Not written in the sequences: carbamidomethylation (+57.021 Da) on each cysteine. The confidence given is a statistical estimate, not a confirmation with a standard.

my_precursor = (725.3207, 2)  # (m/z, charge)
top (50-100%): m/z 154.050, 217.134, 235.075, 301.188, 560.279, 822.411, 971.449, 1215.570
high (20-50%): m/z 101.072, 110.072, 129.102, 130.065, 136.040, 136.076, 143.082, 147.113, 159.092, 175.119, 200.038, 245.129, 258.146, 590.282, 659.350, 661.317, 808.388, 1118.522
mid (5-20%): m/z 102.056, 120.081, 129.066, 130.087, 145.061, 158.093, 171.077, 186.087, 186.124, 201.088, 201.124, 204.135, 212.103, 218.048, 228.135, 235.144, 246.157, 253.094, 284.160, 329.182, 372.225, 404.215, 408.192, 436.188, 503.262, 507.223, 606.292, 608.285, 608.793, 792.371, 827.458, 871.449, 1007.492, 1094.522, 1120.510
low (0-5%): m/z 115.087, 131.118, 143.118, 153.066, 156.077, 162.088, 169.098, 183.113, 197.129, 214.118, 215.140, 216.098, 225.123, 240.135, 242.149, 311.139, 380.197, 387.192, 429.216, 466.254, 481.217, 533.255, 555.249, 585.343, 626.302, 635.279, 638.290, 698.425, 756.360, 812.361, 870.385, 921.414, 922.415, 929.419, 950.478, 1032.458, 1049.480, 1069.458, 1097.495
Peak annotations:
- y1 +K, 147.113
- y3 +QE, 404.215
- y4 +E, 533.255
- y5 +G, 590.282
- y6 +A, 661.317
- y7 +F, 808.388
- y8 +Y, 971.449
- y9 +F, 1118.522
- y10 +P, 1215.570
- y10(2+), 608.285
- b2 +SM[Oxidation], 235.075
- y1-H2O, 129.102
- y1-NH3, 130.087
- y2-H2O, 258.146
- y3-NH3, 387.192
- b2-CH4SO, 171.077
- internal-PFY, 408.192
- internal-PFYFA, 626.302
- imm(Q), 101.072
- imm(E), 102.056
- imm(F), 120.081
- imm(Y), 136.076
Peptide call: SM[Oxidation]PFYFAGEQEK (confidence 99%)
Molecular formula: C66H92N14O21S
Theoretical neutral mass: 1448.6282 Da
Mass error: -0.9 ppm
Share of listed intensity explained: 38%
Bonds covered: 9 of 11
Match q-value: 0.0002
Protein match: Thioredoxin, putative (Tb04.1H19.870, Q584E2)
Precursor neutral mass: 1448.627 Da

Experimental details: Sample organism: Trypanosoma brucei. Sample conditions: material: cells; time: bloodstream form. Enzyme used for proteolysis: trypsin. Instrument of acquisition: Q Exactive. Fragments with a clear isotope pattern were recalculated as singly charged ions.